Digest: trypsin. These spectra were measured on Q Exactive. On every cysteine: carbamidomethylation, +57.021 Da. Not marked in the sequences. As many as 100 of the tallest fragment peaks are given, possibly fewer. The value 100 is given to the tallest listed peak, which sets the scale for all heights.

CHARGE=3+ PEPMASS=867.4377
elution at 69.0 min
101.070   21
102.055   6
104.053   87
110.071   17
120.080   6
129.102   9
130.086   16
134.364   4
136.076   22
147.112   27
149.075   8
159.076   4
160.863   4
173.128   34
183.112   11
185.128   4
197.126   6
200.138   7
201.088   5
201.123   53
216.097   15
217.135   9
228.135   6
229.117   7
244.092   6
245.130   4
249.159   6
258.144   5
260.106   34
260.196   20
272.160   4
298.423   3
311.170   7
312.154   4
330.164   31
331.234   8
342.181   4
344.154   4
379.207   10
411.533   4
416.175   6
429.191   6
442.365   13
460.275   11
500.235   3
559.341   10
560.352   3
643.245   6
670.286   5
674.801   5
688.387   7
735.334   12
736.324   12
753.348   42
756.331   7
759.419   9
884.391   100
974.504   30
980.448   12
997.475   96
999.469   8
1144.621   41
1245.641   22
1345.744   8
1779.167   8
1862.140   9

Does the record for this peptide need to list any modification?
No reportable modification.

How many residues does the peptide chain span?
Number of residues: 24.

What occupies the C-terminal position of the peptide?
That is lysine (K).

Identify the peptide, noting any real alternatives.
QLHSDTAMIMQVTGLSQAEVEALK (confidence 99%)

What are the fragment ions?
147.112: y1; 260.196: y2; 331.234: y3; 460.275: y4; 559.341: y5; 688.387: y6; 759.419: y7; 974.504: y9; 1144.621: y11; 379.207: b3; 753.348: b7; 884.391: b8; 997.475: b9; 129.102: y1-H2O; 130.086: y1-NH3; 735.334: b7-H2O; 736.324: b7-NH3; 980.448: b9-NH3; 101.070: a1; 159.076: internal TG; 173.128: internal VT-CO; 183.112: internal VT-H2O; 185.128: internal AL; 200.138: internal QV-CO; 201.088: internal AE; 201.123: internal VT; 216.097: internal SQ; 217.135: internal MI-CO; 228.135: internal QV; 229.117: internal EV; 245.130: internal MI; 258.144: internal VTG; 260.106: internal MQ; 272.160: internal TGL; 416.175: internal SQAE; 102.055: Imm-E; 104.053: Imm-M; 110.071: Imm-H

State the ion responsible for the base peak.
Peak m/z 884.391 -> b8: the first 8 residues (QLHSDTAM), charge 1+.